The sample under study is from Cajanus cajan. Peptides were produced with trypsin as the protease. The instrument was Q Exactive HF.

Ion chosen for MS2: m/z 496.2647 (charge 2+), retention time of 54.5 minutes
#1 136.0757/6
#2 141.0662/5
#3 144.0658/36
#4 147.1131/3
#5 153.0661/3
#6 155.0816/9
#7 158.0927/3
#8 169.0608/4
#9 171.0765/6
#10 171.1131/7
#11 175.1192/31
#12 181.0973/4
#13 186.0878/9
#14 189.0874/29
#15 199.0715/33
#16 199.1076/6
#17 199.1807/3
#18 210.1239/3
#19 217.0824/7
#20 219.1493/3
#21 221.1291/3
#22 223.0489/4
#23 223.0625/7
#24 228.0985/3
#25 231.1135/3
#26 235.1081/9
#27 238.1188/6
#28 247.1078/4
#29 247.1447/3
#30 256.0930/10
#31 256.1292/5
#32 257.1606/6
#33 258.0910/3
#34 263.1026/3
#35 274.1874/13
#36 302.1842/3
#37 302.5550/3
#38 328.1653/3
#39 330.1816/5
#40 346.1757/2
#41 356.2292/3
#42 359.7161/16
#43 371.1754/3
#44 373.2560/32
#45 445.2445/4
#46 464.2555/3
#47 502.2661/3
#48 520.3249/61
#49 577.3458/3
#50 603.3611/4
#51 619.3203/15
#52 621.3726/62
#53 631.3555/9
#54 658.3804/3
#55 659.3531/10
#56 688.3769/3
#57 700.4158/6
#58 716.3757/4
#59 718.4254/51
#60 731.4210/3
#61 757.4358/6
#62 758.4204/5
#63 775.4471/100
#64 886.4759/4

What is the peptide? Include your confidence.
DTGPTFVVR - 99%

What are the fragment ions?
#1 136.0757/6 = unassigned
#2 141.0662/5 = unassigned
#3 144.0658/36 = unassigned
#4 147.1131/3 = unassigned
#5 153.0661/3 = unassigned
#6 155.0816/9 = internal GP
#7 158.0927/3 = y(1)-NH3
#8 169.0608/4 = unassigned
#9 171.0765/6 = unassigned
#10 171.1131/7 = internal PT-CO
#11 175.1192/31 = y(1)
#12 181.0973/4 = internal PT-H2O
#13 186.0878/9 = unassigned
#14 189.0874/29 = a(2)
#15 199.0715/33 = b(2)-H2O
#16 199.1076/6 = internal PT
#17 199.1807/3 = unassigned
#18 210.1239/3 = unassigned
#19 217.0824/7 = b(2)
#20 219.1493/3 = internal FV-CO
#21 221.1291/3 = unassigned
#22 223.0489/4 = unassigned
#23 223.0625/7 = unassigned
#24 228.0985/3 = unassigned
#25 231.1135/3 = unassigned
#26 235.1081/9 = unassigned
#27 238.1188/6 = internal TGP-H2O
#28 247.1078/4 = unassigned
#29 247.1447/3 = internal FV
#30 256.0930/10 = b(3)-H2O
#31 256.1292/5 = internal TGP
#32 257.1606/6 = y(2)-NH3
#33 258.0910/3 = unassigned
#34 263.1026/3 = unassigned
#35 274.1874/13 = y(2)
#36 302.1842/3 = y(5)-H2O++
#37 302.5550/3 = unassigned
#38 328.1653/3 = internal PTF-H2O
#39 330.1816/5 = unassigned
#40 346.1757/2 = internal PTF
#41 356.2292/3 = y(3)-NH3
#42 359.7161/16 = y(6)++
#43 371.1754/3 = unassigned
#44 373.2560/32 = y(3)
#45 445.2445/4 = internal PTFV
#46 464.2555/3 = unassigned
#47 502.2661/3 = unassigned
#48 520.3249/61 = y(4)
#49 577.3458/3 = unassigned
#50 603.3611/4 = y(5)-H2O
#51 619.3203/15 = unassigned
#52 621.3726/62 = y(5)
#53 631.3555/9 = unassigned
#54 658.3804/3 = unassigned
#55 659.3531/10 = unassigned
#56 688.3769/3 = unassigned
#57 700.4158/6 = y(6)-H2O
#58 716.3757/4 = unassigned
#59 718.4254/51 = y(6)
#60 731.4210/3 = unassigned
#61 757.4358/6 = y(7)-H2O
#62 758.4204/5 = y(7)-NH3
#63 775.4471/100 = y(7)
#64 886.4759/4 = unassigned

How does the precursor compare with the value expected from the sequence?
Expected m/z 496.2640; deviation +1.4 ppm.